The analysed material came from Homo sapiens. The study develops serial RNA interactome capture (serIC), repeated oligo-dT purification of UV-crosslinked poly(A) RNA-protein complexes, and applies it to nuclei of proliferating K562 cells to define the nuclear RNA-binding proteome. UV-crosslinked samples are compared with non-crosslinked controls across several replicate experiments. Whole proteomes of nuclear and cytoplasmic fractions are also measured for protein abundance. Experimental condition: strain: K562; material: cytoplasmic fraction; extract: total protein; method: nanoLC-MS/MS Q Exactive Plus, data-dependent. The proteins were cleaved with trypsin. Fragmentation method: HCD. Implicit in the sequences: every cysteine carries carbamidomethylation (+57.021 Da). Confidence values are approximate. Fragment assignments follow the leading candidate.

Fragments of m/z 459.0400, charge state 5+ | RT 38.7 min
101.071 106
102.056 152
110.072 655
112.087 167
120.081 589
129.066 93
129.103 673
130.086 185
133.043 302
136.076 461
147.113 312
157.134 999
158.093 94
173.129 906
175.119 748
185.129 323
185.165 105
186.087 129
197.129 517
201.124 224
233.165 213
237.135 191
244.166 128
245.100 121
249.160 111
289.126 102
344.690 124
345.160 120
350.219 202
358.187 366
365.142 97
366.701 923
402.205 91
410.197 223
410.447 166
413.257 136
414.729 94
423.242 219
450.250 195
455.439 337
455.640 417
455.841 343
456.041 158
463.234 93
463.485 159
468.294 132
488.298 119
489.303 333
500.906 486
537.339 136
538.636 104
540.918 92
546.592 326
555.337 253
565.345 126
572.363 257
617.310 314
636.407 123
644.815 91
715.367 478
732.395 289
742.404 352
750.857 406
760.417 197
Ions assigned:
a1 101.071
immonium H 110.072
immonium R-NH3 112.087
y1-H2O 129.103
y1-NH3 130.086
y1 147.113
y6++ 344.690
int(LVH) 350.219
y7++ 402.205
precursor-H2O^5 455.439
precursor-NH3^5 455.640
precursor-NH3^5 iso1 455.841
precursor-NH3^5 iso2 456.041
y13+++ 500.906
b5-H2O 537.339
y14+++ 546.592
y16+++ 617.310
b6-H2O 636.407
y11++ 644.815
y13++ 750.857
Proposed peptide: QLSILVHPDKNQDDADRAQK
Certainty: 90%
PTMs: none; Calculated monoisotopic mass: 2290.1666 Da; Error: -1.3 ppm; Share of listed intensity explained: 32%; Backbone bonds with an ion: 7 of 19; Taxon: Homo sapiens; Order not fixed by the main ion series: Q1-I4, L5-V6, P8-D9, K10-D13, A15-Q19